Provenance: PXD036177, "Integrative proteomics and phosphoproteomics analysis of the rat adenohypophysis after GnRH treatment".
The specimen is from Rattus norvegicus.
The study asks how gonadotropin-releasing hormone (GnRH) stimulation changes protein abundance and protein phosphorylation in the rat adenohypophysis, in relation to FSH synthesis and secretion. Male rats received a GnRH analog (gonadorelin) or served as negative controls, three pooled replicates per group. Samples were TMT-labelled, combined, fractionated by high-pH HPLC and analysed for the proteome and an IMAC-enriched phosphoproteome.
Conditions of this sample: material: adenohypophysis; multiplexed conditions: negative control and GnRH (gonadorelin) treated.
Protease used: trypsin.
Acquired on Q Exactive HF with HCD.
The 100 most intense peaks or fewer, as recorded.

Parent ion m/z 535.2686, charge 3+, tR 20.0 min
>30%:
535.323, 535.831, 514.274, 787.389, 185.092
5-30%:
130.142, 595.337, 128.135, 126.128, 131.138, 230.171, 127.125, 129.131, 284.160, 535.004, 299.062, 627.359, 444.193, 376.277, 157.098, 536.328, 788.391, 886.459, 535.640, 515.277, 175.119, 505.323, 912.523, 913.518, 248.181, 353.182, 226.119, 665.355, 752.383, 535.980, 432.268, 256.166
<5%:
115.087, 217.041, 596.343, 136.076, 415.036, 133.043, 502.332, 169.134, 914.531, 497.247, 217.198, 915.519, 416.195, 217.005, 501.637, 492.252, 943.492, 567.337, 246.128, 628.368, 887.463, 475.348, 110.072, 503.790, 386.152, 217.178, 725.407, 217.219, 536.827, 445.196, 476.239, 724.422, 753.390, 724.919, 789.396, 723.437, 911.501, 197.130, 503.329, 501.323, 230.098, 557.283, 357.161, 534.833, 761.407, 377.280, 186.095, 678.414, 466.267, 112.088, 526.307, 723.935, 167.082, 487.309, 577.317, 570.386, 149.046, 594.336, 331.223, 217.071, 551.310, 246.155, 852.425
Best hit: [+229.1629]-TTYPC[+57.0215]SC[+57.0215]EK[+229.1629] [99%]
Chemical formula: C62[13C]8H112N14[15N]2O22S2 | Calculated mass: 1602.7788 Da | Mass error: +3.2 ppm | Backbone bonds with an ion: 7 of 8 | Protein: CD82 antigen (Cd82, O70352) | Organism: Rattus norvegicus
Peaks accounted for: 376.277 (y1) | 505.323 (y2) | 665.355 (y3) | 752.383 (y4) | 331.223 (b1) | 432.268 (b2) | 595.337 (b3) | 852.425 (b5) | 487.309 (y2-H2O) | 577.317 (b3-H2O) | 567.337 (a3) | 133.043 (Imm-C(cam)) | 136.076 (Imm-Y) | 230.171 (cleaved tag) | 126.128 (tag reporter) | 127.125 (tag reporter) | 128.135 (tag reporter) | 129.131 (tag reporter) | 130.142 (tag reporter) | 131.138 (tag reporter) | 377.280 (y1+i) | 596.343 (b3+i) | 753.390 (y4+i)